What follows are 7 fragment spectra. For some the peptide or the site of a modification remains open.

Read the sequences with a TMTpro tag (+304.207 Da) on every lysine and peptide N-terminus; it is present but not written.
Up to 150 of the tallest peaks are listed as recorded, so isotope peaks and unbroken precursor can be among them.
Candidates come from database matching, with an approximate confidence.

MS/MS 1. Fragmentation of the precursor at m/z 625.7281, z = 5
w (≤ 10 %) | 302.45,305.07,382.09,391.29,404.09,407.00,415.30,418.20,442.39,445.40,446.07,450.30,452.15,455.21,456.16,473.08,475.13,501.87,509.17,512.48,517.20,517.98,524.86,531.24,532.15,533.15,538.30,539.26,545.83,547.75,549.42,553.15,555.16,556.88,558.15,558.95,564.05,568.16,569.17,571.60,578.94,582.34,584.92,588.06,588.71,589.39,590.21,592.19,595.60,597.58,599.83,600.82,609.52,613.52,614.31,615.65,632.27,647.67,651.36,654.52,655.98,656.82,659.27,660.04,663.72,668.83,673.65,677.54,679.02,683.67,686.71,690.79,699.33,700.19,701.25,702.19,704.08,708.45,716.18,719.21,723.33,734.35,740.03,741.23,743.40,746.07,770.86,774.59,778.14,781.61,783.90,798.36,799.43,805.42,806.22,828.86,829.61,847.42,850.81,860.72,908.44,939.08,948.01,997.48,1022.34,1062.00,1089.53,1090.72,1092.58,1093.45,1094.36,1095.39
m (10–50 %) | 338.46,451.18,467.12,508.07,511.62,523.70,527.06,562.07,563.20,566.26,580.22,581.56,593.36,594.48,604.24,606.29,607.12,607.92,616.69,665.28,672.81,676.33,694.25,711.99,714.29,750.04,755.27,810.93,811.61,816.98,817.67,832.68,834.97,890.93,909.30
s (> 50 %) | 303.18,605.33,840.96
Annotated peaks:
451.18 y1 +K
508.07 y2 +G
605.33 y3 +P
303.18 y3++
676.33 y4 +A
566.26 y8++
672.81 y10++ +NV
694.25 b3 +EEM
909.30 b5 +SQ
1022.34 b6 +L
890.93 b14++
452.15 y1 M+1
509.17 y2 M+1
606.29 y3 M+1
Peptide: EEMSQLTGQNSGDVNVEINVAPGK 99%

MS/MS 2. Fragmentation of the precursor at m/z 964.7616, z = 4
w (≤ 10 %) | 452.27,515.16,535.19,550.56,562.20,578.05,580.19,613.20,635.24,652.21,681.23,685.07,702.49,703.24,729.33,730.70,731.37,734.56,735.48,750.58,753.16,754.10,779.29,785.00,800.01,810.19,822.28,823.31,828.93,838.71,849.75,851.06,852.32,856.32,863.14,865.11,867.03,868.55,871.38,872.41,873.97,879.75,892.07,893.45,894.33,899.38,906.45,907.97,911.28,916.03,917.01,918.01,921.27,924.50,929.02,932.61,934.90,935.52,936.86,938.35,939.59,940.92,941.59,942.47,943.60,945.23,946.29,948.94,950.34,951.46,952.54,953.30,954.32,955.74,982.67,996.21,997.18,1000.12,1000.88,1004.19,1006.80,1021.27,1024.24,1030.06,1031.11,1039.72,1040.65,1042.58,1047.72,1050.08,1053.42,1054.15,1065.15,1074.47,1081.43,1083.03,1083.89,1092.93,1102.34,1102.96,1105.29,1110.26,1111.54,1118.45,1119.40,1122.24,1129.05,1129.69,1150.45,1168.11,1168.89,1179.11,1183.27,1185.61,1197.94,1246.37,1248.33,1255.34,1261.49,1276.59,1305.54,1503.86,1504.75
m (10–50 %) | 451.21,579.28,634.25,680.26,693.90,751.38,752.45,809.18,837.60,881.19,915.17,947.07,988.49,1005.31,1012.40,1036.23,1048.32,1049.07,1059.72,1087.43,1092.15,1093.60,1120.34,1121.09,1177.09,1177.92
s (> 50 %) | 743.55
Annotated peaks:
451.21 y1 +K
579.28 y2 +Q
680.26 y3 +T
751.38 y4 +A
893.45 y6 +AA
1005.31 y18++
1048.32 y19++ +S
1092.15 y20++ +S
1120.34 y21++ +G
1177.09 y22++ +I
535.19 b2 +MV
634.25 b3 +V
1118.45 b8
752.45 b12++
809.18 b13++ +I
837.60 b14++ +G
1168.11 y22-H2O++
942.47 b6-H2O
1093.60 b19-H2O++
452.27 y1 M+1
580.19 y2 M+1
635.24 b3 M+1
681.23 y3 M+1
894.33 y6 M+1
1119.40 b8 M+1
Peptide: MVVPTQSAQGTVIGSSPQMSGM[+15.9949]AALAAAAAATQK 55%; alternatively MVVPTQSAQGTVIGSSPQM[+15.9949]SGMAALAAAAAATQK 35%
Same sequence; the site is what is uncertain.

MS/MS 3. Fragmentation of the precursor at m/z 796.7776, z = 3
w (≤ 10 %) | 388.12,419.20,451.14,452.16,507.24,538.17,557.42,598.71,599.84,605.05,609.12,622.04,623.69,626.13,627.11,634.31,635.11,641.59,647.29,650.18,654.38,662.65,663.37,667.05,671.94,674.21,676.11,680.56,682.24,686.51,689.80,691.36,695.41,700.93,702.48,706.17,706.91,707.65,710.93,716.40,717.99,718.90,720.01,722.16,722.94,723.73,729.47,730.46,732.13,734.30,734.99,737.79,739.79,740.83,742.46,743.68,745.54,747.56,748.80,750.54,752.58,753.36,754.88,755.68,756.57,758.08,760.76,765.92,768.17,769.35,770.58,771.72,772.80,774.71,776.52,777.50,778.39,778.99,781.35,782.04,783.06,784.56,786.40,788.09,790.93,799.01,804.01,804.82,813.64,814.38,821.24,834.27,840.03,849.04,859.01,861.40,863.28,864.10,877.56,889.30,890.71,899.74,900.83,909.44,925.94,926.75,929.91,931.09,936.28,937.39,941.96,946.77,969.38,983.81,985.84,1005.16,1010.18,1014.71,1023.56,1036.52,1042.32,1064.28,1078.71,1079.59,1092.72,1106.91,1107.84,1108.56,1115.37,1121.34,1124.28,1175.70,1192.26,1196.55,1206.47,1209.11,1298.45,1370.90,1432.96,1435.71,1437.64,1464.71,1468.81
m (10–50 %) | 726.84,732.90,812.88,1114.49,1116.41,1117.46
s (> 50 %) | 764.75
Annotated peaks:
451.14 y1 +K
538.17 y2 +S
764.75 y4 +PE
1196.55 y5 +K
726.84 y8++ +QGA
784.56 y9++ +D
941.96 y12++ +ESV
419.20 b1 +N
722.16 b4 +SES
821.24 b5 +V
936.28 b6 +D
812.88 b10++
925.94 b12++ +PE
969.38 b13++ +S
452.16 y1 M+1
765.92 y4 M+1
937.39 b6 M+1
Peptide: NSESVDQGAKPESK 99%

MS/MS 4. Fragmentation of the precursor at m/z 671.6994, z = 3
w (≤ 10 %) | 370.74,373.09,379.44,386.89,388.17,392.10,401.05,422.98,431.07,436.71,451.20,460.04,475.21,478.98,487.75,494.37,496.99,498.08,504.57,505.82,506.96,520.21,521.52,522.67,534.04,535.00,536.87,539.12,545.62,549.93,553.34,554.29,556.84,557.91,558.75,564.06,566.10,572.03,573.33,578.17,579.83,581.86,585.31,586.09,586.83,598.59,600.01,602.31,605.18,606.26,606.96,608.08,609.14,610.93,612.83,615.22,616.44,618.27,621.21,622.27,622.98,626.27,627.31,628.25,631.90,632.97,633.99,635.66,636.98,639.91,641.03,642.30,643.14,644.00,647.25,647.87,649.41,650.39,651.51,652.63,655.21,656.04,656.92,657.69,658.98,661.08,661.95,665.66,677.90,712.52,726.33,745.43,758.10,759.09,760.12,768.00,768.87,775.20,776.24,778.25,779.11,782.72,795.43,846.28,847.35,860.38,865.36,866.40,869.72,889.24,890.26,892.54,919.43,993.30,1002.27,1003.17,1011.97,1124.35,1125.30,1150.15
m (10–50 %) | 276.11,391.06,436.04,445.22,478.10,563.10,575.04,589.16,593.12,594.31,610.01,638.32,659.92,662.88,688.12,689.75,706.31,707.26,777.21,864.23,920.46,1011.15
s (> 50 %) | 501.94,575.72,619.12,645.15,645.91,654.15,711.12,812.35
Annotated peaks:
276.11 y2 +TR
391.06 y3 +D
478.10 y4 +S
593.12 y5 +D
777.21 y7 +AL
864.23 y8 +S
563.10 y10++ +LF
662.88 y12++ +SI
602.31 b3 +SPL
445.22 b6++ +SSI
575.72 b8++ +LF
654.15 b10++ +SA
711.12 b11++ +L
768.87 b12++ +D
812.35 b13++ +S
920.46 b15++ +DT
688.12 y6-H2O
619.12 y11++ or b9++
706.31 y6 or y13++
478.98 y4 M+1
594.31 y5 M+1
778.25 y7 M+1
865.36 y8 M+1
Peptide: SPLSSILFSALDSDTR 99%

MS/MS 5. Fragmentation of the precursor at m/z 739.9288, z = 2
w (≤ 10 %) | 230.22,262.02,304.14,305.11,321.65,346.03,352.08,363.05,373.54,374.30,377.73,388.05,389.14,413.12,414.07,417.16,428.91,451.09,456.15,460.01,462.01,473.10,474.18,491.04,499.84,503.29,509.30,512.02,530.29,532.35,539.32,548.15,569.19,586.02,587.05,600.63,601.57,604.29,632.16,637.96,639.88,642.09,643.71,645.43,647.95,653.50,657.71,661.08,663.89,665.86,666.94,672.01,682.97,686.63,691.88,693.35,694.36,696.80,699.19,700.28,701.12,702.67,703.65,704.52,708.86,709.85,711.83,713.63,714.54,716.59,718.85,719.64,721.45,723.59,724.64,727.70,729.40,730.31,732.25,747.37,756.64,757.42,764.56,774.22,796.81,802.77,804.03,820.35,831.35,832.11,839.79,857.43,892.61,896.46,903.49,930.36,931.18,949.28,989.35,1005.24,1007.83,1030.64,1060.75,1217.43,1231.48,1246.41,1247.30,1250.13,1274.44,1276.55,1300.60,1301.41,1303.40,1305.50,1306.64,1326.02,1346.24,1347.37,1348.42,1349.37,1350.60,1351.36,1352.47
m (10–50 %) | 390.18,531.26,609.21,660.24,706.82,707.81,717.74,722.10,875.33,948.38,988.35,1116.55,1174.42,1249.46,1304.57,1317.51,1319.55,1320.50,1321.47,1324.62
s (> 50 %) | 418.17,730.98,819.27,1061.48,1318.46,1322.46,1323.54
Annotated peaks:
262.02 y2 +SR
363.05 y3 +T
491.04 y4 +Q
604.29 y5 +I
732.25 y6 +Q
819.27 y7 +S
948.38 y8 +E
1061.48 y9 +I
418.17 b1 +L
531.26 b2 +I
660.24 b3 +E
747.37 b4 +S
875.33 b5 +Q
988.35 b6 +I
1116.55 b7 +Q
1304.57 b9 +TS
346.03 y3-NH3
930.36 y8-H2O
729.40 b4-H2O
857.43 b5-H2O
390.18 a1
503.29 a2
730.98 prec-H2O++
532.35 b2 M+1
661.08 b3 M+1
820.35 y7 M+1
949.28 y8 M+1
989.35 b6 M+1
1305.50 b9 M+1
Peptide: LIESQIQTSR 99%

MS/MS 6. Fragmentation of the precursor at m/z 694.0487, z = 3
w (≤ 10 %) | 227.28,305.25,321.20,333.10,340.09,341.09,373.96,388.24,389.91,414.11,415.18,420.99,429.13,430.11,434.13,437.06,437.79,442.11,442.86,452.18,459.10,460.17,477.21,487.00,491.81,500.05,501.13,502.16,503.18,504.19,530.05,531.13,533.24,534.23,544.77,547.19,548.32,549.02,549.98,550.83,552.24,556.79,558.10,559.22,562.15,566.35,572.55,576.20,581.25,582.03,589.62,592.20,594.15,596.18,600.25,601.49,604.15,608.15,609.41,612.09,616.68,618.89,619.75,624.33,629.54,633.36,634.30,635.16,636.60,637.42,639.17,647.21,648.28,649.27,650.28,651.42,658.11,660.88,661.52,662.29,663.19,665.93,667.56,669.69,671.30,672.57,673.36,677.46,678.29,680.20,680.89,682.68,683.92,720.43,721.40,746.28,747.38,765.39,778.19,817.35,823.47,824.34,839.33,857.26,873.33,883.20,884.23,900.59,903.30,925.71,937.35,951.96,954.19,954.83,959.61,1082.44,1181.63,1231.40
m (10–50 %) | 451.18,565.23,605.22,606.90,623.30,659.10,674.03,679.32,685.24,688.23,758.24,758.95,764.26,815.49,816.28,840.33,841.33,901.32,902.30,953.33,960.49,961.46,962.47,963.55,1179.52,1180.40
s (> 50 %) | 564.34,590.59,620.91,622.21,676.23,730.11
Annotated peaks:
451.18 y1 +K
565.23 y2 +N
622.21 y3 +G
840.33 y5 +FA
953.33 y6 +L
1082.44 y7 +E
1179.52 y8 +P
590.59 y8++
659.10 y9++ +H
824.34 y12++ +QTT
562.15 b2 +EQ
764.26 b4 +TT
901.32 b5 +H
564.34 b7++ +PE
620.91 b8++ +L
730.11 b10++ +FA
758.24 b11++ +G
605.22 y3-NH3
676.23 y4-NH3
685.24 b9-H2O++
688.23 prec-H2O+++
452.18 y1 M+1
566.35 y2 M+1
623.30 y3 M+1
765.39 b4 M+1
841.33 y5 M+1
902.30 b5 M+1
954.19 y6 M+1
1180.40 y8 M+1
Peptide: EQTTHPELFAGNK 99%

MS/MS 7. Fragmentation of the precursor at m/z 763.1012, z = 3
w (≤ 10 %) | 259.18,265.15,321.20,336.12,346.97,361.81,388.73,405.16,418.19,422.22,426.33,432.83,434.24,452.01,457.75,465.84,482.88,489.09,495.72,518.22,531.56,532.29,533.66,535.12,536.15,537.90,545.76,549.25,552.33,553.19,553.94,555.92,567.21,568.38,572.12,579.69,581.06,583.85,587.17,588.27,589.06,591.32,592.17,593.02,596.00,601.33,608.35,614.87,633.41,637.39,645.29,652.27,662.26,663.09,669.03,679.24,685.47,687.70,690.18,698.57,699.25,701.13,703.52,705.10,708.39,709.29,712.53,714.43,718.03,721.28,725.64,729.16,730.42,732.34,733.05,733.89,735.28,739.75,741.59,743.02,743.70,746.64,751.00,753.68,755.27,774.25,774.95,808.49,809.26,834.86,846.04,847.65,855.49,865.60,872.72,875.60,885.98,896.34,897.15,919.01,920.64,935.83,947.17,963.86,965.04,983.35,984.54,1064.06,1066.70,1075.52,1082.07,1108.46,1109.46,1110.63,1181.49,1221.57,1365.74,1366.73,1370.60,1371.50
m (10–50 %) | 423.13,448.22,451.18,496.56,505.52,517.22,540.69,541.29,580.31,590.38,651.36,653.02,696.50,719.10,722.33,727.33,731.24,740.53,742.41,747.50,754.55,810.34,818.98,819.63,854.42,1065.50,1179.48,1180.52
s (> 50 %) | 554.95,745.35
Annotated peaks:
451.18 y1 +K
580.31 y2 +E
651.36 y3 +A
722.33 y4 +A
896.34 y6 +SS
983.35 y7 +S
1179.48 y9 +PV
590.38 y9++
740.53 y12++ +SNV
885.98 y15++ +PGH
935.83 y16++ +V
418.19 b1 +I
517.22 b2 +V
808.49 b5 +PGH
448.22 b6++ +S
505.52 b7++ +N
1108.46 b8 +V
554.95 b8++
653.02 b10++ +PV
696.50 b11++ +S
818.98 b14++ +SSA
854.42 b15++ +A
1065.50 y8-NH3
452.01 y1 M+1
652.27 y3 M+1
984.54 y7 M+1
1109.46 b8 M+1
1180.52 y9 M+1
Peptide: IVPGHSNVPVSSSAAEK 99%

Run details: Sample from Homo sapiens. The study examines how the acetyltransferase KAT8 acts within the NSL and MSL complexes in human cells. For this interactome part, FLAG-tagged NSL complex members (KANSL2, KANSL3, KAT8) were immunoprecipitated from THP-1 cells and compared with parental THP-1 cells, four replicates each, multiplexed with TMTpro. Experimental condition: strain: THP-1; material: cells, anti-FLAG immunoprecipitate; treatment: anti-FLAG pull-down; mixed bait: parental, FLAG-KANSL2, FLAG-KANSL3, FLAG-KAT8. Digestion of the proteins employed trypsin. MS2 spectra: CID, acquired on Orbitrap Fusion Lumos. Fragment masses are of low resolution, good to about 0.5 m/z.